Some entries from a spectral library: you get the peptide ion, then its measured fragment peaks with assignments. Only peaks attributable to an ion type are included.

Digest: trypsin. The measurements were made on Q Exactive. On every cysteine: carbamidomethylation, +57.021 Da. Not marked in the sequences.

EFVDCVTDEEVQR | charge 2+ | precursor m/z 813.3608
175.119 25 y1
249.123 90 a2
277.119 60 b2
531.287 23 y4
660.331 20 y5
876.406 100 y7
975.474 25 y8
1135.504 50 y9
1250.534 33 y10
Confidence: 0.99

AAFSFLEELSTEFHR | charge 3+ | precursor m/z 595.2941
143.082 58 b2
175.119 74 y1
372.176 19 int. LEE
689.337 16 y5
776.369 100 y6
889.454 48 y7
1018.494 32 y8
1147.536 72 y9
1260.622 16 y10
Confidence: 0.99

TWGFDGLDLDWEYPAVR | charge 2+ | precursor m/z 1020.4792
175.119 41 y1
260.139 79 a2
288.134 100 b2
345.156 56 b3
425.250 12 y4-NH3
442.278 99 y4
605.341 64 y5
734.383 21 y6
920.463 60 y7
1148.575 18 y9
1263.599 53 y10
1433.707 21 y12
1548.727 16 y13
1549.730 23 y13+i
1752.822 41 y15
Confidence: 0.99

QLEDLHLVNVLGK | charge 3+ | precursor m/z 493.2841
102.056 28 Imm-E
110.072 100 Imm-H
129.102 52 y1-H2O
130.087 27 y1-NH3
147.113 31 y1
186.124 30 y2-H2O
204.134 75 y2
214.119 14 int. VN
214.155 15 a2
223.156 11 int. LH-CO
224.140 10 b2-H2O
225.123 16 b2-NH3
242.150 14 b2
251.150 25 int. LH
313.187 16 int. VNV
317.218 32 y3
327.203 11 int. LVN
366.177 11 int. DLH
426.271 8 int. LVNV
468.209 25 b4-H2O
522.777 9 b9-H2O(2+)
530.330 14 y5
581.293 14 b5-H2O
629.398 21 y6
718.354 9 b6-H2O
742.482 25 y7
Confidence: 0.99

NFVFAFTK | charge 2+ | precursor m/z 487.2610
72.082 43 Imm-V
84.081 15 Imm-K-NH3
87.056 12 a1
120.081 100 Imm-F
129.102 30 y1-H2O
130.086 5 y1-NH3
147.113 21 y1
219.113 15 int. FA
219.150 10 int. FV-CO
230.150 4 y2-H2O
234.124 78 a2
247.144 8 int. FV
248.160 22 y2
262.119 15 b2
318.181 13 int. VFA
395.229 16 y3
466.266 17 y4
613.335 29 y5
712.403 18 y6
Confidence: 0.99